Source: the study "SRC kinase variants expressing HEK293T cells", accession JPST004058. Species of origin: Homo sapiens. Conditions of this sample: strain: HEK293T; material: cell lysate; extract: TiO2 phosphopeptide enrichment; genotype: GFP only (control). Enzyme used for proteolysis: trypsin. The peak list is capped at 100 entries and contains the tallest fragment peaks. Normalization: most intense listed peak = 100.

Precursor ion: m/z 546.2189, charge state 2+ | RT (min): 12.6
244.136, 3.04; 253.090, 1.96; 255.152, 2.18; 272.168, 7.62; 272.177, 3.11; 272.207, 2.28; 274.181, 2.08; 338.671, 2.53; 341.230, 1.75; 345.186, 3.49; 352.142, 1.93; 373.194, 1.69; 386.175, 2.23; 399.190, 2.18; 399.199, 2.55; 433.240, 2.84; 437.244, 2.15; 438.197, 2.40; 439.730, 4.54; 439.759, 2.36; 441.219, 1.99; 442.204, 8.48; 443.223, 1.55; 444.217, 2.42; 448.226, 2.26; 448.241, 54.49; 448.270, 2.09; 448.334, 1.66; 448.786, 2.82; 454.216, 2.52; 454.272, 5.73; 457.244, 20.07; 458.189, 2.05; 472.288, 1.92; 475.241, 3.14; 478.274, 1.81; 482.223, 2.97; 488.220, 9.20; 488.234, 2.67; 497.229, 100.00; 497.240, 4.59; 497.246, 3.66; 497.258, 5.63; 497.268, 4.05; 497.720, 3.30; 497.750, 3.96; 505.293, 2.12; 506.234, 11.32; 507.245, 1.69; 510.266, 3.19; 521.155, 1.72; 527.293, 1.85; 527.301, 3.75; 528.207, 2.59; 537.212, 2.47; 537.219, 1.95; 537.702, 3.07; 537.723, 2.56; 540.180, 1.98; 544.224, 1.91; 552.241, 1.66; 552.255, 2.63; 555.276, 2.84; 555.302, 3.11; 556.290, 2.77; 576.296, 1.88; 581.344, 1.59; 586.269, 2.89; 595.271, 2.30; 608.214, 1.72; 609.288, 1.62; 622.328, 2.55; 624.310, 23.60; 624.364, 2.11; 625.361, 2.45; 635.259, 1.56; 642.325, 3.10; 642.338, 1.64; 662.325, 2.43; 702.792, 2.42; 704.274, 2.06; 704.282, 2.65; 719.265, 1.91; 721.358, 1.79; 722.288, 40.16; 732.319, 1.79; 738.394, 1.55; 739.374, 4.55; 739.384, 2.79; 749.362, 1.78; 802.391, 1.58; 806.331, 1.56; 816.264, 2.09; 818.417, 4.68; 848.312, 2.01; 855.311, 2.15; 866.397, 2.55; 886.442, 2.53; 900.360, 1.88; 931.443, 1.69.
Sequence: RSES(+79.97)LS(+79.97)PR
Confidence: moderate
Runners-up: RS(+79.97)ESLS(+79.97)PR - very weak
Precursor neutral mass: 1090.423 Da
Ion assignments for the leading candidate:
  244.136 b2
  272.168 y2
  345.186 a3
  442.204 b4-H3PO4
  454.272 y4-H3PO4
  497.229 prec-H3PO4 2+
  537.212 prec-H2O 2+
  537.702 prec-NH3 2+
  540.180 b4
  552.255 y4
  635.259 b5-H2O
  719.265 y5
  722.288 b6-H3PO4
  848.312 y6